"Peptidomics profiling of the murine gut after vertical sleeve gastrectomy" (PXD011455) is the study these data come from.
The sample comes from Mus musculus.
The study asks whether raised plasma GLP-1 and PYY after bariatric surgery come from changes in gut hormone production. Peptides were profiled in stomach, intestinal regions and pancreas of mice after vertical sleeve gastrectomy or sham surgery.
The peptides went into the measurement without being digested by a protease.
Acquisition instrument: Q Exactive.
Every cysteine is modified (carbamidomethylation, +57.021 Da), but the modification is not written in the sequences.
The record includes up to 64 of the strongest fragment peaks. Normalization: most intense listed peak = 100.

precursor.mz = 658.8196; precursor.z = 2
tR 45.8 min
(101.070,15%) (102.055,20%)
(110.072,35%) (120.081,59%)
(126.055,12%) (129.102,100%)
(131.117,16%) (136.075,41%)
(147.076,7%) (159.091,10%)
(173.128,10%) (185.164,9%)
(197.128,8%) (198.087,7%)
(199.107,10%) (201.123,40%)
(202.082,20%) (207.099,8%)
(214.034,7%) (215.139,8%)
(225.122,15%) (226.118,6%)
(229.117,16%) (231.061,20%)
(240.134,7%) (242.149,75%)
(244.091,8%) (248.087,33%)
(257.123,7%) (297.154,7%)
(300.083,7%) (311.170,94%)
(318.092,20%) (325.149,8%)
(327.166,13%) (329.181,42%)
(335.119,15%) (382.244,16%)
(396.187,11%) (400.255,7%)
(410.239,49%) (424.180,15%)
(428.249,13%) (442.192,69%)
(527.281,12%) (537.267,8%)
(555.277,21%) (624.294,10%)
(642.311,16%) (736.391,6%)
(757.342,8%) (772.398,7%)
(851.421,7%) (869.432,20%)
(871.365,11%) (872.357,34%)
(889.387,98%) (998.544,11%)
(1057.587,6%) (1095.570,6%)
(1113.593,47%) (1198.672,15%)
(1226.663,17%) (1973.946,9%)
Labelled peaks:
248.087	y2 +ND
335.119	y3 +S
889.387	y9
242.149	b2 +LQ
329.181	b3 +S
428.249	b4 +V
869.432	b9
231.061	y2-NH3
318.092	y3-NH3
872.357	y9-NH3
225.122	b2-NH3
311.170	b3-H2O
410.239	b4-H2O
736.391	b8-H2O
851.421	b9-H2O
400.255	a4
244.091	GAD internal
327.166	PTGA internal
442.192	PTGAD internal
555.277	PTGADL internal
101.070	imm(Q)
Leading candidate: LQSVPTGADLSND [0.99]
Modifications: none | Theoretical neutral mass: 1315.6256 Da | Explained intensity: 49% | Backbone bonds with an ion: 6 of 12 | Source protein: Kallikrein 1-related peptidase b22 (Klk1b22, P15948) | Residues whose order the peaks leave open: L1-Q2, P5-D9, N12-D13